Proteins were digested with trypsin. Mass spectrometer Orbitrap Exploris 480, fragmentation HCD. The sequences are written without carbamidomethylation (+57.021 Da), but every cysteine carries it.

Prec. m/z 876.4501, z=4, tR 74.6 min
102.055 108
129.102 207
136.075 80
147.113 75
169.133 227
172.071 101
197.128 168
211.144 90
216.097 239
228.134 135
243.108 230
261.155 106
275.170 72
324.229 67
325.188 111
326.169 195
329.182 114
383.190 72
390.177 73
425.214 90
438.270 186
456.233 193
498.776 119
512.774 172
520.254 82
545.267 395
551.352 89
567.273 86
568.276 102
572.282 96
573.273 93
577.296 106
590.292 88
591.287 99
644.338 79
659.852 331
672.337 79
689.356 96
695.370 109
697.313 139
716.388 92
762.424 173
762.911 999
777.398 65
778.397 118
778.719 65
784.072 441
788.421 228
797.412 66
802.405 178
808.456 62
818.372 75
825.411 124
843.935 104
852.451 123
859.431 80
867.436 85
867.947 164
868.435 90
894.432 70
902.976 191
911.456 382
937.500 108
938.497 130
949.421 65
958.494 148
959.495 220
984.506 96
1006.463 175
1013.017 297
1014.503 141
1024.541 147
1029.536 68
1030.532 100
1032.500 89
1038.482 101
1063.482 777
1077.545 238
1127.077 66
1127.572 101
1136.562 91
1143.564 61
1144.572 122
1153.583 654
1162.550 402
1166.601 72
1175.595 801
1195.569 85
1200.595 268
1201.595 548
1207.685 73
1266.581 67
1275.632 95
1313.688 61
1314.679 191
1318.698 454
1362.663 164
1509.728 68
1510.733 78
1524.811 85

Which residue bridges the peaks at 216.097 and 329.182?
Gap: 113.085 | Match: leucine or isoleucine (L/I) | Residue mass: 113.084

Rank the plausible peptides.
  TNLKPEGGNLEPVEGYTQGSLPANVEIKYEQK: 0.99

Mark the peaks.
{"102.055": "imm. E", "129.102": "y1-H2O", "136.075": "imm. Y", "147.113": "y1", "216.097": "b2", "275.170": "y2", "326.169": "EPV internal", "329.182": "b3", "383.190": "PVEG internal", "456.233": "b9++", "512.774": "b10++", "567.273": "y4", "577.296": "b11++", "659.852": "y11++", "695.370": "y5", "716.388": "y12++", "784.072": "y21+++", "788.421": "y14++", "797.412": "b8", "808.456": "y6", "843.935": "y15-NH3++", "852.451": "y15++", "894.432": "b9-NH3", "902.976": "y16++", "911.456": "b9", "937.500": "y7", "984.506": "y17++", "1013.017": "y18++", "1024.541": "b10", "1077.545": "y19++", "1127.077": "y20++", "1127.572": "y20++ isotope", "1136.562": "b11-NH3", "1153.583": "b11", "1166.601": "y21-H2O++", "1175.595": "y21++", "1318.698": "y11"}
Probably mixed in: INPLIGNAGVSAVPDSAR (2+, m/z 875.97): b2 228.134, b3 325.188, b4 438.270, y5 545.267, b5 551.352, y6 644.338, y8 802.405, y10 958.494, y11 1029.536, y13 1200.595, y14 1313.688